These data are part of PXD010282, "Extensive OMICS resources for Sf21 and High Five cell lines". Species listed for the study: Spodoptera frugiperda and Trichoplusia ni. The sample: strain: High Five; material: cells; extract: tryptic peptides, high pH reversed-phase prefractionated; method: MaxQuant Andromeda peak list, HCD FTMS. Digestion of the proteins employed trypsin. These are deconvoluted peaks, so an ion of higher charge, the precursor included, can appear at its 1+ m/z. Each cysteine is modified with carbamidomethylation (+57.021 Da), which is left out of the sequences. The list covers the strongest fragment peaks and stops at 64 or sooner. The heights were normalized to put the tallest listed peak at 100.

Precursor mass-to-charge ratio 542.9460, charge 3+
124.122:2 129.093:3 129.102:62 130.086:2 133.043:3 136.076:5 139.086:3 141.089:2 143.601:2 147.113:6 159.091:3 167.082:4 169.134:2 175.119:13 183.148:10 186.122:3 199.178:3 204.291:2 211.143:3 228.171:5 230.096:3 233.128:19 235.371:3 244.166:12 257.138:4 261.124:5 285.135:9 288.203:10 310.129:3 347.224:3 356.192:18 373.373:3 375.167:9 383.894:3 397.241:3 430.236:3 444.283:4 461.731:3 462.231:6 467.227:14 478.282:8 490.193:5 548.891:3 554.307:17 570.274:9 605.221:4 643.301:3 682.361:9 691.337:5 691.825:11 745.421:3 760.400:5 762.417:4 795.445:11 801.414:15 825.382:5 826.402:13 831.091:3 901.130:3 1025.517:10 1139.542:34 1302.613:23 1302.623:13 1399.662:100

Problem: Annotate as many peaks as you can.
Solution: y11 (1399.662) | y9 (1139.542) | y10 (1302.613) | int(PY-CO) (233.128) | y4 (554.307) | y11(3+) (467.227) | y1 (175.119) | y6 (795.445) | y11-NH3(2+) (691.825) | y2 (288.203) | y8 (1025.517) | int(PYN) (375.167) | y5 (682.361) | y9(2+) (570.274) | b2 (228.171) | imm Y (136.076) | int(PYND) (490.193) | int(PY) (261.124) | y11-H2O(2+) (691.337) | int(PYNDD) (605.221) | y10-NH3(2+) (643.301) | b2-NH3 (211.143)

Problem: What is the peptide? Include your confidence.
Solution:
* KVPYNDDIQHELR | 99%